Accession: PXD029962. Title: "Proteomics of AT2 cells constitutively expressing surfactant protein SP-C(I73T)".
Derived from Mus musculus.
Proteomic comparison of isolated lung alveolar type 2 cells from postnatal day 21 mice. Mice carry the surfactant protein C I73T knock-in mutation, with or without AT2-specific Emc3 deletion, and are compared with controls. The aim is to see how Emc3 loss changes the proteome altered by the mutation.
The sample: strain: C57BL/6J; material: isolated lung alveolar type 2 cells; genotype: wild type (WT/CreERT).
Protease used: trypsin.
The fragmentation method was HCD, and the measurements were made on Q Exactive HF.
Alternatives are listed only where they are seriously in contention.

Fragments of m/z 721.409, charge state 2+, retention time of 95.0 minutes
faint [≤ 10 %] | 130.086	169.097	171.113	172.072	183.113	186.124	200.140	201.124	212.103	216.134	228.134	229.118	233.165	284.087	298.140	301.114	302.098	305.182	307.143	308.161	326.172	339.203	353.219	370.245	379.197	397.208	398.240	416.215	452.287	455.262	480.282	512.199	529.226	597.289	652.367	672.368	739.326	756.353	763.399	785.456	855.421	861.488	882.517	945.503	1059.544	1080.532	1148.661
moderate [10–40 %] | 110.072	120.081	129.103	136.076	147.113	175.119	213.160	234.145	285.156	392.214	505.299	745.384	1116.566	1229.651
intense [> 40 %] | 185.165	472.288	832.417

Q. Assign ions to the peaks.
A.
175.119	y1 +R
472.288	y4 +PLS
745.384	y7 +GTD
832.417	y8 +S
945.503	y9 +I
1059.544	y10 +N
1116.566	y11 +G
1229.651	y12 +L
213.160	b2 +LV
455.262	y4-NH3
480.282	b5-NH3
185.165	a2
172.072	int(GN)
183.113	int(IS-H2O)
200.140	int(NI-CO)
201.124	int(IS)
228.134	int(NI)
285.156	int(LGN)
326.172	int(DPL)
398.240	int(LGNI)

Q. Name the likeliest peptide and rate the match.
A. {"LVLGNISGTDPLSR": "99%"}
Likely also present: LGEDNINVVEGNEQFISASK, charge 3, m/z 721.70; its peaks: y1 147.113, b2 171.113, y2 234.145, y3 305.182, y4 392.214, y5 505.299, b5 529.226, y6 652.367, b7 756.353, b8 855.421, y10 1080.532